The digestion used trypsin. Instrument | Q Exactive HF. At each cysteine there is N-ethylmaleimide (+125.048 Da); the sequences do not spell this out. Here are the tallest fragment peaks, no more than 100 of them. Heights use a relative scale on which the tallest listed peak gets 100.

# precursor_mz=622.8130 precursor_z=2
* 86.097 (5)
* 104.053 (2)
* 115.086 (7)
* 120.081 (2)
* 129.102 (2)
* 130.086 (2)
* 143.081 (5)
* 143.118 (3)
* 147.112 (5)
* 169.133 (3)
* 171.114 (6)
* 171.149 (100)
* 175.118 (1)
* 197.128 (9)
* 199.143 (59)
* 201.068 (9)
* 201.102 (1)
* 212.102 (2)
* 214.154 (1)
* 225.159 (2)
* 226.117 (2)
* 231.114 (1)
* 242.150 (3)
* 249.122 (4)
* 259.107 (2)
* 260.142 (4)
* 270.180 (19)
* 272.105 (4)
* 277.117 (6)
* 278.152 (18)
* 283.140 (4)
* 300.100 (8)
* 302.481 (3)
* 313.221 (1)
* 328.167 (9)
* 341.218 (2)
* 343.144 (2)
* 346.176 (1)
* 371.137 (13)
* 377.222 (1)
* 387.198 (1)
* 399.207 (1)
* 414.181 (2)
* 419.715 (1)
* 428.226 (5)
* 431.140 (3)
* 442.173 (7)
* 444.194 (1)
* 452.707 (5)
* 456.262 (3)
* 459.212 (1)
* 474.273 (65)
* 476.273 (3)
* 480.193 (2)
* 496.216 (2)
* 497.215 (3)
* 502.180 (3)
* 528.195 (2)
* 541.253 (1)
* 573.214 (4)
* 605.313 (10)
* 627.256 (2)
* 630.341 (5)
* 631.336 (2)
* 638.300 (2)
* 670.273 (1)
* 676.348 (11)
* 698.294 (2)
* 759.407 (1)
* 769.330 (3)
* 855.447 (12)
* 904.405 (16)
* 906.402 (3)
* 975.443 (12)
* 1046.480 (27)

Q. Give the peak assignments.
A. y1 = 147.112 | y2 = 278.152 | y3 = 377.222 | y4 = 474.273 | y5 = 605.313 | y6 = 676.348 | y7 = 904.405 | y7²⁺ = 452.707 | y8 = 975.443 | y9 = 1046.480 | b2 = 199.143 | b3 = 270.180 | b4 = 341.218 | y1-H2O = 129.102 | y1-NH3 = 130.086 | y2-H2O = 260.142 | y4-H2O = 456.262 | y7-NH3²⁺ = 444.194 | a2 = 171.149 | a4 = 313.221 | internal AA-CO = 115.086 | internal AA = 143.081 | internal VA-CO = 143.118 | internal PV-CO = 169.133 | internal VA = 171.114 | internal PV = 197.128 | internal VM = 231.114 | internal VAA = 242.150 | internal AC-CO = 272.105 | internal AC = 300.100 | internal MPV = 328.167 | internal AAC = 371.137 | internal AMPV = 399.207 | internal CAM = 431.140 | internal AACA = 442.173 | internal ACAM = 502.180 | internal CAMP = 528.195 | imm(M) = 104.053

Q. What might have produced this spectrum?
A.
* VVAACAMPVMK | 99%

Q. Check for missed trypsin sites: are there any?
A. Missed cleavages: none.

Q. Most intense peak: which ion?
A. You are looking at a2 at m/z 171.149, which corresponds to the first 2 residues (VV), charge 1+, minus CO.